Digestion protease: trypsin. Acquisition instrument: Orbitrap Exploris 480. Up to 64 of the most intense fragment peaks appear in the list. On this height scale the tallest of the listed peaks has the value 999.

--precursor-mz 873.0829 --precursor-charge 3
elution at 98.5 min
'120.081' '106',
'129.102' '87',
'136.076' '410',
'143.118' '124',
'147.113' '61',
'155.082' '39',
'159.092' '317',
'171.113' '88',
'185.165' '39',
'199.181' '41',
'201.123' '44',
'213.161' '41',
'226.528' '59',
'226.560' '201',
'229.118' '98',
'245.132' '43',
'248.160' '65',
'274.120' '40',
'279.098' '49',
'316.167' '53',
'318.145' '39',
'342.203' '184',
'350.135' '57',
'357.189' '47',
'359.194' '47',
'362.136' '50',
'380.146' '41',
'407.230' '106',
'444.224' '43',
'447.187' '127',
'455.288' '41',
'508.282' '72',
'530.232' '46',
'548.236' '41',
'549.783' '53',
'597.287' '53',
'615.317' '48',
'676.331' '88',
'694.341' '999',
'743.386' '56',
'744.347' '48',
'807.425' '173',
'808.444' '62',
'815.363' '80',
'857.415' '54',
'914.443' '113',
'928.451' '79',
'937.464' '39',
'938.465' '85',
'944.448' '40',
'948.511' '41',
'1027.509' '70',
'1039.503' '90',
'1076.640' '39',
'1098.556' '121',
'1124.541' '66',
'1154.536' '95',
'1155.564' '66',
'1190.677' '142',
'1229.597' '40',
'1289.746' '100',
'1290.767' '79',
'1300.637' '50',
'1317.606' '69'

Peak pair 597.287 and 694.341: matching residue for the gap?
Peak-to-peak difference 97.054; matches proline (P), residue mass 97.053.

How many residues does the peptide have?
24 residues.

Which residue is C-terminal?
Lysine, symbol K.

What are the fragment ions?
[(694.341, "y6"), (136.076, "imm(Y)"), (159.092, "imm(W)"), (342.203, "internal EVL"), (807.425, "y7"), (447.187, "internal PGYE"), (143.118, "a2"), (1098.556, "b11"), (914.443, "b9"), (229.118, "internal EV"), (1154.536, "y10"), (1039.503, "y9"), (676.331, "y6-H2O"), (171.113, "b2"), (129.102, "y1-H2O"), (938.465, "y8"), (815.363, "b8"), (1027.509, "b10"), (1317.606, "y11"), (248.160, "y2"), (147.113, "y1"), (350.135, "internal AYD"), (316.167, "internal LAM"), (597.287, "y5"), (1300.637, "b13"), (362.136, "internal YDT-H2O"), (279.098, "internal YD"), (357.189, "b3"), (359.194, "y3-H2O"), (201.123, "internal EV-CO"), (444.224, "b4"), (245.132, "internal MI"), (380.146, "internal YDT"), (548.236, "internal PGYET"), (213.161, "internal VL"), (274.120, "internal WS"), (1229.597, "b12"), (318.145, "internal PGY"), (155.082, "internal PG"), (185.165, "internal VL-CO")]

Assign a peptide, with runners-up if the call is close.
AVWSGGQEVLAMAYDTMIPGYETK
P(correct): 0.99

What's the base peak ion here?
The peak at m/z 694.341 is the ion y6, which here means the last 6 residues (PGYETK), charge 1+.